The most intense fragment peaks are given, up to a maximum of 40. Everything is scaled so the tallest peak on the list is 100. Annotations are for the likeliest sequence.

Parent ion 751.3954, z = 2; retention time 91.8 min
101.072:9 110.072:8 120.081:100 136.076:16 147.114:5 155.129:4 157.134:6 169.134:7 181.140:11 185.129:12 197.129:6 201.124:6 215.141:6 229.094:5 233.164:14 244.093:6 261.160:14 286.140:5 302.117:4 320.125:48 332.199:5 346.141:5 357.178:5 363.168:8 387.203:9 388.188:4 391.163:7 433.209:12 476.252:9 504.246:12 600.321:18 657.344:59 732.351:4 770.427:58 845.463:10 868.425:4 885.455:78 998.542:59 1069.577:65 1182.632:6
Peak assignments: 120.081 Imm-F | 157.134 int(LA-CO) | 181.140 y1 | 185.129 int(LA) | 233.164 int(FL-CO) | 261.160 int(FL) | 286.140 int(DLG) | 302.117 b3-H2O | 320.125 b3 | 332.199 int(FLA) | 363.168 int(TNF) | 433.209 b4 | 476.252 a5 | 504.246 b5 | 600.321 y5 | 657.344 y6 | 770.427 y7 | 868.425 y8-NH3 | 885.455 y8 | 998.542 y9 | 1069.577 y10
Leading candidate: GDFLALDLGGTNFR(+6) (high, 99%)
Formula: C61[13C]6H102N18O21
Precursor mass error: +6.3 ppm
Measured neutral mass: 1500.776 Da
Residues the ladder does not order: G1-F3, G10-F13

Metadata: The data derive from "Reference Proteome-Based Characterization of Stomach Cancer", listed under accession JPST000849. The biological material was derived from Homo sapiens. Conditions of this sample: strain: SNU-16; material: cells; health: stomach cancer; fraction: fraction 6. Digest: trypsin. Spectra were recorded on Q Exactive using HCD fragmentation.